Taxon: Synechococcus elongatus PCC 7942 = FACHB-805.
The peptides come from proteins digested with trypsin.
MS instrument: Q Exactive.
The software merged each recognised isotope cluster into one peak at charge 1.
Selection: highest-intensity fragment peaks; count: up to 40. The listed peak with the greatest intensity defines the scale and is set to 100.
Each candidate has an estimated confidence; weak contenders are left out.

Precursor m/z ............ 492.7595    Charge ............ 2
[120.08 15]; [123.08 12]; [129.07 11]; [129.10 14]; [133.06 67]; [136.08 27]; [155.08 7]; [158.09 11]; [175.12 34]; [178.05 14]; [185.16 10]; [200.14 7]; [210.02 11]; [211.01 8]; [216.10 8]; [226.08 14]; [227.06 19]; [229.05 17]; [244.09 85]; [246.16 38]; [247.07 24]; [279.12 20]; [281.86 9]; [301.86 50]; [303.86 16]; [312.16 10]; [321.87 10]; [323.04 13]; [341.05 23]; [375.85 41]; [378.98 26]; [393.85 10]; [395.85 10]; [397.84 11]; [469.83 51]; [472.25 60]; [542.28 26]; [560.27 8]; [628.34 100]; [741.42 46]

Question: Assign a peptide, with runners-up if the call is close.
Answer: DQIGVPEAR, near certain

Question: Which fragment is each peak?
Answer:
m/z 628.34: y6
m/z 244.09: b2
m/z 472.25: y4
m/z 741.42: y7
m/z 246.16: y2
m/z 175.12: y1
m/z 227.06: b2-NH3
m/z 226.08: b2-H2O
m/z 158.09: y1-NH3
m/z 216.10: a2

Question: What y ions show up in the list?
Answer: y1, y2, y4, y6 and y7.

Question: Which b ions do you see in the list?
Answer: b2.

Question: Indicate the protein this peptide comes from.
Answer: Alanine--tRNA ligase (alaS, Q31PW3), residues 141 to 149 (other genes whose proteins hold it: 1).

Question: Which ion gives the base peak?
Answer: The peak at m/z 628.34 is y6: the last 6 residues (GVPEAR), charge 1+.